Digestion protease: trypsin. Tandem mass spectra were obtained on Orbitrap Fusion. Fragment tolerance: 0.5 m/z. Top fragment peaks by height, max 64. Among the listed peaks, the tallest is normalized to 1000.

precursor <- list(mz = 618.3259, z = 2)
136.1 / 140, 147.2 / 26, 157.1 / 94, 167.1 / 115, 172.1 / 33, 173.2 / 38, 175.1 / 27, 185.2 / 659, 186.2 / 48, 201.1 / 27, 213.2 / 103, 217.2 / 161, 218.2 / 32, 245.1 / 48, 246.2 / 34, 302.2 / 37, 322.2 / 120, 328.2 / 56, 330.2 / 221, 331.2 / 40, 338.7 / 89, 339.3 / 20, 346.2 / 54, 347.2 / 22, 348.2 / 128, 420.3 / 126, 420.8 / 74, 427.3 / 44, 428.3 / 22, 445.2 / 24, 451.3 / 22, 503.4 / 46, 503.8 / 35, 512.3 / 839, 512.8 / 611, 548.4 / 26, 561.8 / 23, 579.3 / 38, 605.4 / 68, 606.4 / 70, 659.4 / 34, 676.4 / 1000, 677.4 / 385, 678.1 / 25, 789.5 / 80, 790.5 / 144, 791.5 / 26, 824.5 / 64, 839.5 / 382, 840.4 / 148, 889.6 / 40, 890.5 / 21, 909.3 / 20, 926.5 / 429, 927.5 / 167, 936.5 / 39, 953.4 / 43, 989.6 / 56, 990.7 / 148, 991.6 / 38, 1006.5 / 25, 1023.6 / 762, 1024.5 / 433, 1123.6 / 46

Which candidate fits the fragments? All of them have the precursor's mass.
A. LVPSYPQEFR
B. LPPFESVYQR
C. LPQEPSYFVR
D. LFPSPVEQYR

Selected: A, LVPSYPQEFR.

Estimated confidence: 0.99
Fragment annotation: 676.4 -> y5, 512.3 -> y8^2+, 1023.6 -> y8, 185.2 -> a2, 1024.5 -> y8 M+1, 926.5 -> y7, 677.4 -> y5 M+1, 839.5 -> y6, 927.5 -> y7 M+1, 840.4 -> y6 M+1, 136.1 -> Imm-Y, 420.3 -> y6^2+, 322.2 -> y2, 213.2 -> b2, 157.1 -> y1-18, 338.7 -> y5^2+, 579.3 -> y4, 659.4 -> y5-17, 175.1 -> y1, 1006.5 -> y8-17, 561.8 -> y9^2+, 451.3 -> y3